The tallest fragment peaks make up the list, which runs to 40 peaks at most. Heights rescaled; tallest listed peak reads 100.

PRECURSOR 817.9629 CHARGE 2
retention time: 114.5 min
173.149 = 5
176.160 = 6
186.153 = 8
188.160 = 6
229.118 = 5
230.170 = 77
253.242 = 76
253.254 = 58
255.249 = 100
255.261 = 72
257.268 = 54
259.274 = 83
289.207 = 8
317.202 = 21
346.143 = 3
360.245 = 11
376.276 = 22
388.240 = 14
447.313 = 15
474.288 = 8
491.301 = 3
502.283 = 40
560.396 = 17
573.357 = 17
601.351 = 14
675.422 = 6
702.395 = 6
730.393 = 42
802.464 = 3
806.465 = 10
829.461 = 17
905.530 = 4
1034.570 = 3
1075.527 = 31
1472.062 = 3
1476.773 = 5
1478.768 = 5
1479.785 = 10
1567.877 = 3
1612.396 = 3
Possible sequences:
1. (tmt)-SANVEVMDIAK(tmt) (prob. 0.99)
Mods: a TMT 6/10/11-plex tag on the N-terminus and a TMT 6/10/11-plex tag on K11 | Elemental formula: C65[13C]8H125N15[15N]2O22S | Share of listed intensity explained: 43% | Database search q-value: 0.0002 | Protein: Glycine cleavage system P protein (MGAL_10B068987, A0A8B6EPE6) | Organism: Mytilus galloprovincialis
Peak assignments:
m/z 376.276: y1
m/z 447.313: y2
m/z 560.396: y3
m/z 675.422: y4
m/z 806.465: y5
m/z 905.530: y6
m/z 1034.570: y7
m/z 317.202: b1
m/z 388.240: b2
m/z 502.283: b3
m/z 601.351: b4
m/z 730.393: b5
m/z 829.461: b6
m/z 1075.527: b8
m/z 289.207: a1
m/z 360.245: a2
m/z 474.288: a3
m/z 573.357: a4
m/z 702.395: a5
m/z 346.143: int VMD
m/z 230.170: intact tag

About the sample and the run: Sample from Mytilus galloprovincialis. The proteins underwent trypsin digestion. What were the spectra measured on? LTQ Orbitrap Elite.